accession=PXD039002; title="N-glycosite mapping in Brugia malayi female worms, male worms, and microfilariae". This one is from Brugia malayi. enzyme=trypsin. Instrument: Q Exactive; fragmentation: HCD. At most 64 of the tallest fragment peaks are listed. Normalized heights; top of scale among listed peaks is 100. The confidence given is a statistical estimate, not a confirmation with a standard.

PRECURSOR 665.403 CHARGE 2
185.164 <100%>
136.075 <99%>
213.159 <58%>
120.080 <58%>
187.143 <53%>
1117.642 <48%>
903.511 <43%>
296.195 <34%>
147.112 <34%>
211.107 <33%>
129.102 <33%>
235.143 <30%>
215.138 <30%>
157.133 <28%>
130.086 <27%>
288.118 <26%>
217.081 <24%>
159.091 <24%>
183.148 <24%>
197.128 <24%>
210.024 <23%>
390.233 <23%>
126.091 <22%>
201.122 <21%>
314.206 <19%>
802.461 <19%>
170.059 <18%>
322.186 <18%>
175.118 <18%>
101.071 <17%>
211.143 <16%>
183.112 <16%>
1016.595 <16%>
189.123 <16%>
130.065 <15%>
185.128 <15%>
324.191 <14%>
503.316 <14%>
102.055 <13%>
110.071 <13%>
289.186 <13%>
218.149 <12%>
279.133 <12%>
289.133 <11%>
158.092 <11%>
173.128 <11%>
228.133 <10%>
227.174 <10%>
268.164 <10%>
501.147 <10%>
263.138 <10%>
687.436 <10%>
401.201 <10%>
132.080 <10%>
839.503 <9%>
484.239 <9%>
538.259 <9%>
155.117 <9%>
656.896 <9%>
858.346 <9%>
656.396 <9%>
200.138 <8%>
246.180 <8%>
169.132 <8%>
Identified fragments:
- y1, 147.11
- y2, 218.15
- y3, 289.19
- y4, 390.23
- y5, 503.32
- y7, 687.44
- y8, 802.46
- y9, 903.51
- y10, 1016.60
- y11, 1117.64
- b2, 213.16
- b3, 314.21
- y1-H2O, 129.10
- y1-NH3, 130.09
- y2-H2O, 200.14
- y2-NH3, 201.12
- b3-H2O, 296.20
- a2, 185.16
- p-H2O++, 656.40
- internal-TDA, 288.12
- internal-LTDA, 401.20
- p-H2O++ isotope, 656.90
Candidate: IVTLTDAILTAAK (prob. 99%)
Modified residues: none
Chemical formula: C60H108N14O19
Cleavages seen: 10 of 12
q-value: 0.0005
Protein: BMA-RAN-2, isoform b (Bma-ran-2, A0A1P6BUG9)
Protein positions: 714-726
Species: Brugia malayi